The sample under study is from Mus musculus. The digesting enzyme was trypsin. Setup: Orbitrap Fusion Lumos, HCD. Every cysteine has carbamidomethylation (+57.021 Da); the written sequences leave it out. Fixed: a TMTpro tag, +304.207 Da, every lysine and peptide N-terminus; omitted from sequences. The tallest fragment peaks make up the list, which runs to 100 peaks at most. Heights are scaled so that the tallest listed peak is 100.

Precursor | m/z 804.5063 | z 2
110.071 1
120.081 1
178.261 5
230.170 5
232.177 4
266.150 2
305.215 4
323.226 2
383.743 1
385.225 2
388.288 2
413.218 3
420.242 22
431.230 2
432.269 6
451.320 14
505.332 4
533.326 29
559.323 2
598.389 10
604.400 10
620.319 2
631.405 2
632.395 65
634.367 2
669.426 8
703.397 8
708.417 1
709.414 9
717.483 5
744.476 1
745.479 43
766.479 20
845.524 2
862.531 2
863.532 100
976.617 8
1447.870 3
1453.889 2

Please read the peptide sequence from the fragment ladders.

Precursor m/z 804.5063 at 2+ works out to 1606.998 Da neutral mass.

y series, reading in from the C-terminus, initial value water plus a proton (19.018):
y1 451.320: +432.302 = K(+304.21)
y2 598.389: +147.069 = F
y3 669.426: +71.037 = A
y4 766.479: +97.053 = P
y5 863.532: +97.053 = P
y6 976.617: +113.085 = L/I
Subtract the last y ion from the whole peptide (MH+): 631.39 = unidentified residues

We read the b series from the N-terminus, starting from a proton (1.007):
b1 420.242: +419.235 = D with the terminal +304.21
b2 533.326: +113.084 = L/I
b3 632.395: +99.069 = V
b4 745.479: +113.084 = L/I

Result: DLVIPPAFK, 1606.994 Da (calculated). These steps cannot tell L from I.

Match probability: 99%
Identified fragments: 451.320 y1, 598.389 y2, 669.426 y3, 766.479 y4, 383.743 y4^2, 863.532 y5, 432.269 y5^2, 976.617 y6, 420.242 b1, 533.326 b2, 632.395 b3, 745.479 b4, 505.332 a2, 604.400 a3, 717.483 a4, 266.150 internal PPA, 413.218 internal PPAF, 120.081 Imm-F, 305.215 tag ion